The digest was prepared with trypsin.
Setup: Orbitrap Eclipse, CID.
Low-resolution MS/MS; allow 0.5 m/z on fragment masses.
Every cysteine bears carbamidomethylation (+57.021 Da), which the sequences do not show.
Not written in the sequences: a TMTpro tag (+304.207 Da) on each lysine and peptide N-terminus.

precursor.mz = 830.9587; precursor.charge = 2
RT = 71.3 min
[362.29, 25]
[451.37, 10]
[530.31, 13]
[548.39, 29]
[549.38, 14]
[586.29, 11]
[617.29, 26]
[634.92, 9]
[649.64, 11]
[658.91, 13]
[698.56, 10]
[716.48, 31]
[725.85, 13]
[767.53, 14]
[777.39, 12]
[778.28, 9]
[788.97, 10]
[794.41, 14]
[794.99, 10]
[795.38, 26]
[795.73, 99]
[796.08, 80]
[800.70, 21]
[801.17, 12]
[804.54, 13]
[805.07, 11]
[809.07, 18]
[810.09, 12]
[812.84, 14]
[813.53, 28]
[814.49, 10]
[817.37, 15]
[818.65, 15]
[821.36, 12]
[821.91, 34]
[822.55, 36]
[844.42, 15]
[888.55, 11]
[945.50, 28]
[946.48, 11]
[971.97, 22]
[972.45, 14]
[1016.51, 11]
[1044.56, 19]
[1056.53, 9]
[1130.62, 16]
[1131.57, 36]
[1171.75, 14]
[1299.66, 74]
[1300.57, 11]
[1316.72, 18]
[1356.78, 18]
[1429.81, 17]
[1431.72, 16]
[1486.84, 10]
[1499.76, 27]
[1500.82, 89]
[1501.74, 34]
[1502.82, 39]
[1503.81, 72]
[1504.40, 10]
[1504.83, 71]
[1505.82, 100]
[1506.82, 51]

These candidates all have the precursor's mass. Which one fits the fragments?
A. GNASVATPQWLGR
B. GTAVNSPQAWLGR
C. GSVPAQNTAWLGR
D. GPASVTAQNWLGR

Selected: D, GPASVTAQNWLGR.

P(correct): 99%
Identified fragments: 844.42 = y7, 945.50 = y8, 1044.56 = y9, 1131.57 = y10, 1299.66 = y12, 362.29 = b1, 530.31 = b3, 617.29 = b4, 716.48 = b5, 817.37 = b6, 888.55 = b7, 1016.51 = b8, 1130.62 = b9, 1316.72 = b10, 1429.81 = b11, 1486.84 = b12, 821.91 = prec-H2O++, 946.48 = y8 13C, 1300.57 = y12 13C